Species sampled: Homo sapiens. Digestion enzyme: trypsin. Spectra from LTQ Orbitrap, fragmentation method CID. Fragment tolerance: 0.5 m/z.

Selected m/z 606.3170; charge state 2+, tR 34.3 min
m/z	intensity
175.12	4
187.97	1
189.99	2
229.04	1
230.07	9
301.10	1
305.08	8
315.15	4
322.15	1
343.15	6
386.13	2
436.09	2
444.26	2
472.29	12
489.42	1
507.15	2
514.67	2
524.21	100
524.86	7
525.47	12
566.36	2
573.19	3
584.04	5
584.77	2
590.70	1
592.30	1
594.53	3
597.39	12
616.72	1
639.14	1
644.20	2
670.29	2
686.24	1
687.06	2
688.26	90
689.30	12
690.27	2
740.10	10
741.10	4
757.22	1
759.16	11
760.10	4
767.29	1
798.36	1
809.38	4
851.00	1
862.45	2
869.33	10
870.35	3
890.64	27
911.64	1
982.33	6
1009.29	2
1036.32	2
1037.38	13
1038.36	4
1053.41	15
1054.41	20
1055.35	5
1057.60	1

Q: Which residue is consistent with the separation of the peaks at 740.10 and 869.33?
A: The match is glutamate (E): gap 129.23, residue mass 129.04.

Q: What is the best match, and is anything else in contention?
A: (tmt)-LETDAMFR
How sure: firm

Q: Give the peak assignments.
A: y1 at 175.12 | y2-17 at 305.08 | a1 at 315.15 | b1 at 343.15 | b2 at 472.29 | y4 at 524.21 | b3 at 573.19 | precursor-18^2 at 597.39 | b4 at 688.26 | b4 iso1 at 689.30 | y6 at 740.10 | y6 iso1 at 741.10 | b5 at 759.16 | b5 iso1 at 760.10 | a6 at 862.45 | y7 at 869.33 | y7 iso1 at 870.35 | b6 at 890.64 | b7 at 1037.38 | b7 iso1 at 1038.36

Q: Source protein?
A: Probable splicing factor YJU2B (YJU2B, P13994), residues 141 to 148.

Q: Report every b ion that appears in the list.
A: b1, b2, b3, b4, b5, b6 and b7.

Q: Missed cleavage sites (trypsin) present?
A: None.